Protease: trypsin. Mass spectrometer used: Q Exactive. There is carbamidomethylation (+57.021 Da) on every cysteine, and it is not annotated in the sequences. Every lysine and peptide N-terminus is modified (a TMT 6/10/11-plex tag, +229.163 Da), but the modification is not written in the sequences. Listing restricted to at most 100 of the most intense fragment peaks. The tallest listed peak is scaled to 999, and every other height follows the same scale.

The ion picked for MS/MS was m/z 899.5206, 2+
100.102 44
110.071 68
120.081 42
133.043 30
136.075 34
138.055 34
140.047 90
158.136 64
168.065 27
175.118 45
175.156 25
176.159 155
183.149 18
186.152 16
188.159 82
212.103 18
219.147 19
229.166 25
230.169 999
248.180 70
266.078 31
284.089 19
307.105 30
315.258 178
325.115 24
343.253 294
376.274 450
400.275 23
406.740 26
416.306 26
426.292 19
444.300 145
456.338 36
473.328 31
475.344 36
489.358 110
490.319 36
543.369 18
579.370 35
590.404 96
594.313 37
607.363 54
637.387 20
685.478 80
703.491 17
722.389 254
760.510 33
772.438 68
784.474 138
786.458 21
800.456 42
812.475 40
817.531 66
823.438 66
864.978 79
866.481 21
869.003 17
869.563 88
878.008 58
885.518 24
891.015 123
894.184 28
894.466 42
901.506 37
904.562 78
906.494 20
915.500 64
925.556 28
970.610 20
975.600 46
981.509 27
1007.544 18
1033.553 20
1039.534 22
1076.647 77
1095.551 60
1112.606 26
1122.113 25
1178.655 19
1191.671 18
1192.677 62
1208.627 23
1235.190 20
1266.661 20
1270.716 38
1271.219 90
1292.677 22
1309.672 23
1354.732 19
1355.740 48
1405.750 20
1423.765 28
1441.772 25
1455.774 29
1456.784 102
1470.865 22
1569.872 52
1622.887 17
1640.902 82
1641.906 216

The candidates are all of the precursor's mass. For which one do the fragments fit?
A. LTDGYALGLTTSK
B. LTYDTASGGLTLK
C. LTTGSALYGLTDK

B
b and y ions matched in the spectrum: 5 for A, 22 for B and 5 for C.

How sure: high
Ion assignments: 376.274 = y1, 489.358 = y2, 590.404 = y3, 703.491 = y4, 760.510 = y5, 817.531 = y6, 904.562 = y7, 975.600 = y8, 1076.647 = y9, 1191.671 = y10, 1354.732 = y11, 1455.774 = y12, 343.253 = b1, 444.300 = b2, 607.363 = b3, 722.389 = b4, 823.438 = b5, 894.466 = b6, 981.509 = b7, 1095.551 = b9, 1208.627 = b10, 1309.672 = b11, 685.478 = y4-18, 426.292 = b2-18, 315.258 = a1, 416.306 = a2, 579.370 = a3, 866.481 = a6, 136.075 = immonium Y, 230.169 = cleaved tag